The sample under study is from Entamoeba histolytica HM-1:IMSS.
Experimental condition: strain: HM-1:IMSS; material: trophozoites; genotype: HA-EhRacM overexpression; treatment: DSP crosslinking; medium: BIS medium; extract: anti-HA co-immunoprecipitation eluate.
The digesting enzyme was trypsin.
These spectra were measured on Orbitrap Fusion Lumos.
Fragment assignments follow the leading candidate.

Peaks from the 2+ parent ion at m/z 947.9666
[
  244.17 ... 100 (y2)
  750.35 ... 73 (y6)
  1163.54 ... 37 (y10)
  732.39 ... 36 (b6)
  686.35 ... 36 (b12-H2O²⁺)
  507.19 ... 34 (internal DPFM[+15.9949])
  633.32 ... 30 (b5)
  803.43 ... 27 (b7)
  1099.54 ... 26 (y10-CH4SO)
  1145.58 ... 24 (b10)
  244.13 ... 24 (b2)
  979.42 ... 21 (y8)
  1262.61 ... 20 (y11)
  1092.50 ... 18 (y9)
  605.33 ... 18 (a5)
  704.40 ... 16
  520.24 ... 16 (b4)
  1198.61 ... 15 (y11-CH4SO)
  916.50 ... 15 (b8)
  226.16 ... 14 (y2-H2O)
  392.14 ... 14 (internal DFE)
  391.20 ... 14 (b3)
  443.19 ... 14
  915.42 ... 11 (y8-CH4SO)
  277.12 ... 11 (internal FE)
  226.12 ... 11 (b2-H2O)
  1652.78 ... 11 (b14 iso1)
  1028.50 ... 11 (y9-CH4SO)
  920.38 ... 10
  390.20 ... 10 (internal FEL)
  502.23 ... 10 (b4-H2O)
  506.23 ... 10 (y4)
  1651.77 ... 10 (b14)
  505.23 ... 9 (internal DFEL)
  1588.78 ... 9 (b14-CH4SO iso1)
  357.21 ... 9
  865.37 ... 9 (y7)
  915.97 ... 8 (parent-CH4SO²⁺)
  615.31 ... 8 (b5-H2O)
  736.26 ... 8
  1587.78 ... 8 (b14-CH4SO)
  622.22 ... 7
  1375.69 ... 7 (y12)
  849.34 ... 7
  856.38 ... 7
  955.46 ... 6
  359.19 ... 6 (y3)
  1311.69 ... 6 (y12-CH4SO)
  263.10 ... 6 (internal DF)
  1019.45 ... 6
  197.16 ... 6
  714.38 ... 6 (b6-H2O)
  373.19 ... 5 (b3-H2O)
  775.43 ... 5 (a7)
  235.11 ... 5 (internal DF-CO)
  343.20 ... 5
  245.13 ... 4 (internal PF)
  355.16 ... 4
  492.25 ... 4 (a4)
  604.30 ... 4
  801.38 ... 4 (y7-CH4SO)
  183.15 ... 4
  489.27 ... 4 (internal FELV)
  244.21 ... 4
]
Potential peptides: {"KDFELVAINDPFM[+15.9949]DPK": "99%"}
Error: +0.2 ppm | Share of listed intensity explained: 88% | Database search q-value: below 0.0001 | Protein: Glyceraldehyde-3-phosphate dehydrogenase (EHI_008200, C4LVR9) | Protein positions: 25-40 | Taxon: Entamoeba histolytica | Residues the ladder does not order: K1-D2, P11-F12, P15-K16